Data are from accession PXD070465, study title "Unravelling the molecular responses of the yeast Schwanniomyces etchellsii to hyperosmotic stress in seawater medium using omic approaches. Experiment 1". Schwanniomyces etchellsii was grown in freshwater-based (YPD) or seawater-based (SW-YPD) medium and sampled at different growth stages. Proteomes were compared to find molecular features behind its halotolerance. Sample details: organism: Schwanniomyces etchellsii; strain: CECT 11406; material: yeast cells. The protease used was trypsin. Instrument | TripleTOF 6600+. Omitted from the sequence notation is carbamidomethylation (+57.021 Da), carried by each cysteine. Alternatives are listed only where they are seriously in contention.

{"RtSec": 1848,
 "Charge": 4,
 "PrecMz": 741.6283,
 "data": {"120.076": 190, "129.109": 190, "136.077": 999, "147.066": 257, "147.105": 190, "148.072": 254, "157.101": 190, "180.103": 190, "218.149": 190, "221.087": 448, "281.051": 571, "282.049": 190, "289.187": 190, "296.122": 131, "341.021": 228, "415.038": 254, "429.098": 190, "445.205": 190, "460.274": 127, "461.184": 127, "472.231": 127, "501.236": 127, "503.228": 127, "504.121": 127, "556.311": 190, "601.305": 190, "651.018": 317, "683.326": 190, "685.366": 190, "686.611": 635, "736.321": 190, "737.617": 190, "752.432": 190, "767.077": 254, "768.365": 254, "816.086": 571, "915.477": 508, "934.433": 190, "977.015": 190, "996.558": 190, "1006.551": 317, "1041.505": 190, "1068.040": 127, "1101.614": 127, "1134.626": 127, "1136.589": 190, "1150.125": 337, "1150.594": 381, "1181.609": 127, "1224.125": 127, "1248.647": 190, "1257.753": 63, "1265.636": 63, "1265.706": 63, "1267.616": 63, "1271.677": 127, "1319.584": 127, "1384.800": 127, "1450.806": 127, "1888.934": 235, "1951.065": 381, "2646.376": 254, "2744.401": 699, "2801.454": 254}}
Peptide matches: {"YGPSLM[+15.9949]PGGHPDAWPHIKEIFQSIAAK": 0.90}
Theoretical neutral mass: 2962.4800 Da
Error: +1.4 ppm
Cleavages seen: 9 of 26
Neutral mass: 2962.484 Da
Residues the ladder does not order: Y1-G2, S4-L5, P7-H10, P11-P15, H16-K18, E19-I24, A26-K27
Marked peaks: {"136.077": "Imm-Y", "218.149": "y2", "289.187": "y3", "651.018": "y17^3", "686.611": "y25^4", "767.077": "y21^3", "816.086": "y22^3", "1006.551": "y9", "1150.125": "y21^2", "1384.800": "y12", "1951.065": "y17", "2646.376": "y24"}